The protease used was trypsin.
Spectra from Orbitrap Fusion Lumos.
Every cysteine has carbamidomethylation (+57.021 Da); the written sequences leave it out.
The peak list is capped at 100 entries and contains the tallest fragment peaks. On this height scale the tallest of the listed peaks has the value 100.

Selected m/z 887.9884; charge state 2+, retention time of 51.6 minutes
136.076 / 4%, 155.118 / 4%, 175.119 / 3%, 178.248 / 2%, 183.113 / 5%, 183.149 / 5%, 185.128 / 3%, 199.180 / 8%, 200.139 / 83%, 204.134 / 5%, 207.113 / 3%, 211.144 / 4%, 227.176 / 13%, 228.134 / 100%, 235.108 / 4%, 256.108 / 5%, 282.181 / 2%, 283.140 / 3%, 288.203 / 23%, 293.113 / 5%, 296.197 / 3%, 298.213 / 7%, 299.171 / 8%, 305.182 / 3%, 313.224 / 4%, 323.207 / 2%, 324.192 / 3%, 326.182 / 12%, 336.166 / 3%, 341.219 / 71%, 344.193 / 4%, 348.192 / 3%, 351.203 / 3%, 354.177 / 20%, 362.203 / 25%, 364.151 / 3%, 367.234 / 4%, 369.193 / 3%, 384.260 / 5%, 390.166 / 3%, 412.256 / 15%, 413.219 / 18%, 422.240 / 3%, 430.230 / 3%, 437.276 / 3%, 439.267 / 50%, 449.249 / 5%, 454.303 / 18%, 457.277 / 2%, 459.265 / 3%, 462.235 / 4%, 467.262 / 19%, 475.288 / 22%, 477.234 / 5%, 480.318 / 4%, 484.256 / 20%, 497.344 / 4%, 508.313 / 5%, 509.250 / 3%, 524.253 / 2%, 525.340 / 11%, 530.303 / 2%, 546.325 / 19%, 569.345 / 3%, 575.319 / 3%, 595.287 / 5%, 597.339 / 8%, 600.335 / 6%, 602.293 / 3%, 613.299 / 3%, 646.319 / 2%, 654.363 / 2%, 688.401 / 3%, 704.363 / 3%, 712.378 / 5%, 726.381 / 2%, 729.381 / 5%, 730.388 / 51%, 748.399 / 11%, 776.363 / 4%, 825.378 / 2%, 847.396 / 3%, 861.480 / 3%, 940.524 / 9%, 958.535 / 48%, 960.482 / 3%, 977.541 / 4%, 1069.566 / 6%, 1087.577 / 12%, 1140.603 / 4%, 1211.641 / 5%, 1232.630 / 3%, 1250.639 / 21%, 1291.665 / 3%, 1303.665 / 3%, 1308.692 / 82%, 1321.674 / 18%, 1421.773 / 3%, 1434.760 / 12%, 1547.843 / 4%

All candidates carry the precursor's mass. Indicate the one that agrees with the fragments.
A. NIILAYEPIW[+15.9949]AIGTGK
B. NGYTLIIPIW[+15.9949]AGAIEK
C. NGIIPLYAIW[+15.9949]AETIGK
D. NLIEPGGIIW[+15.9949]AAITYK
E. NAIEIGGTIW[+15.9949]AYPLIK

A
How many b and y ions match? 18 for A, 0 for B, 2 for C, 4 for D and 1 for E.

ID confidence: good, 90%
Peak assignments:
204.134,y_2
305.182,y_3
362.203,y_4
475.288,y_5
546.325,y_6
748.399,y_7
861.480,y_8
958.535,y_9
1087.577,y_10
1250.639,y_11
1321.674,y_12
1434.760,y_13
1547.843,y_14
228.134,b_2
341.219,b_3
454.303,b_4
525.340,b_5
688.401,b_6
344.193,y_4-H2O
457.277,y_5-H2O
730.388,y_7-H2O
422.240,y_8-H2O^2
940.524,y_9-H2O
1069.566,y_10-H2O
1232.630,y_11-H2O
1303.665,y_12-H2O
323.207,b_3-H2O
324.192,b_3-NH3
437.276,b_4-NH3
508.313,b_5-NH3
1211.641,b_10-H2O
200.139,a_2
313.224,a_3
497.344,a_5
183.149,int. PI-CO
185.128,int. LA
199.180,int. II-CO
207.113,int. AY-CO
211.144,int. PI
227.176,int. II
235.108,int. AY
293.113,int. YE
298.213,int. ILA
348.192,int. LAY
364.151,int. AYE
390.166,int. YEP
413.219,int. PIW[+15.9949]
477.234,int. LAYE
484.256,int. PIW[+15.9949]A
597.339,int. PIW[+15.9949]AI
654.363,int. PIW[+15.9949]AIG
136.076,Y immonium